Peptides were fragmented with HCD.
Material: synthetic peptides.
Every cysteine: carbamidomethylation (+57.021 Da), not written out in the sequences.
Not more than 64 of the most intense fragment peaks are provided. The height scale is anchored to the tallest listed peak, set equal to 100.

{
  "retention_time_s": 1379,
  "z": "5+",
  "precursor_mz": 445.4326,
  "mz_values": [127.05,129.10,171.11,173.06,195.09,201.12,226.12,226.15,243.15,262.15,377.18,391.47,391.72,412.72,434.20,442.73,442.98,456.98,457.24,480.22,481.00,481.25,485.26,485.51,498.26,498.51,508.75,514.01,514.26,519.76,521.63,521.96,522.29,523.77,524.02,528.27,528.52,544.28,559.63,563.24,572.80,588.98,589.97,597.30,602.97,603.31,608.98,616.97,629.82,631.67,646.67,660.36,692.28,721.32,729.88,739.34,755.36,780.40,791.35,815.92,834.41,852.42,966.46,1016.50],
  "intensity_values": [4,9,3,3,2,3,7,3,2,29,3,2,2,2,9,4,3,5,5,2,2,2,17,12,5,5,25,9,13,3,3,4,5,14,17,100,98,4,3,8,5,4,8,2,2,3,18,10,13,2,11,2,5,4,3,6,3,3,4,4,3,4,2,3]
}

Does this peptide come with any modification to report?
Nope.

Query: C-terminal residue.
Arginine (R)

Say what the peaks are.
y2 +SR at 262.15, y3 +D at 377.18, y4 +G at 434.20, y5 +E at 563.24, y6 +E at 692.28, y7 +V at 791.35, y9 +PK at 1016.50, y9 2+ at 508.75, y10 2+ +K at 572.80, y11 2+ +N at 629.82, y13 2+ +SI at 729.88, y14 2+ +T at 780.40, y15 2+ +A at 815.92, y15 3+ at 544.28, y16 3+ +H at 589.97, y17 3+ +G at 608.98, y18 3+ +L at 646.67, b2 +IG at 171.11, b9 at 852.42, b9-H2O at 834.41

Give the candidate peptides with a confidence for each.
#1 IGDLGHATSINKPKVEEGDSR	99%